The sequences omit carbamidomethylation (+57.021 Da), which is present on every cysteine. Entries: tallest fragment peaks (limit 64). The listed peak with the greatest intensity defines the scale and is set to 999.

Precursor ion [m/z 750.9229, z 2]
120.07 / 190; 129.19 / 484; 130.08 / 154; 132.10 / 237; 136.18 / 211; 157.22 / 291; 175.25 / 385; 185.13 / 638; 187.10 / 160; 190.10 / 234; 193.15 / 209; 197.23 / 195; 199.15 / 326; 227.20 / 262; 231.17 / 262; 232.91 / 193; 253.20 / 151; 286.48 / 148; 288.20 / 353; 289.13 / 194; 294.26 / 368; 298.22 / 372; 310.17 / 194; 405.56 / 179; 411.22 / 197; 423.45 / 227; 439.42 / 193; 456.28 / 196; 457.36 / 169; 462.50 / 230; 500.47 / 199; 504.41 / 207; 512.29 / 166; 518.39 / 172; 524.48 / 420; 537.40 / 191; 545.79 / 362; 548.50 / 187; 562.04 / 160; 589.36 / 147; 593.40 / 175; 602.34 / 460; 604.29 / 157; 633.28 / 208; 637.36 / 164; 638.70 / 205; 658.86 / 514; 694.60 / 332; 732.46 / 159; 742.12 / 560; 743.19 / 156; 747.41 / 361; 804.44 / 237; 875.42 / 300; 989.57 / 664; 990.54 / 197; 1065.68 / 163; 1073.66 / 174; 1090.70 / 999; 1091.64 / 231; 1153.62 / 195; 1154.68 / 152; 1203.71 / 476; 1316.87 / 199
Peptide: IAILTNKNESEIR (99%)
Elemental formula: C64H113N19O22 | Calculated mass: 1499.8308 Da | Intensity explained: 49% | Cleavages seen: 11 of 12 | From protein: Carbamoyl phosphate synthase large chain (carB, P57244) | Precursor neutral mass: 1499.831 Da
Ion assignments:
157.22	a2
175.25	y1
185.13	b2
288.20	y2
298.22	b3
411.22	b4
504.41	y4
512.29	b5
545.79	y9^2
602.34	y10^2
633.28	y5
658.86	y11^2
694.60	y12^2
742.12	p-H2O^2
747.41	y6
875.42	y7
989.57	y8
990.54	y8 13C
1090.70	y9
1091.64	y9 13C
1203.71	y10
1316.87	y11

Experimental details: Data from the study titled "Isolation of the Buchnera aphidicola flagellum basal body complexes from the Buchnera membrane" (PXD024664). Sample source (organism): Buchnera aphidicola str. APS (Acyrthosiphon pisum). Sample details: strain: APS (symbiont of Acyrthosiphon pisum); material: Buchnera cells isolated from pea aphids; host: Acyrthosiphon pisum line LSR1, 4th instar. Digestion: trypsin. Instrument = Orbitrap Fusion. Expect fragment mass errors of up to 0.5 m/z.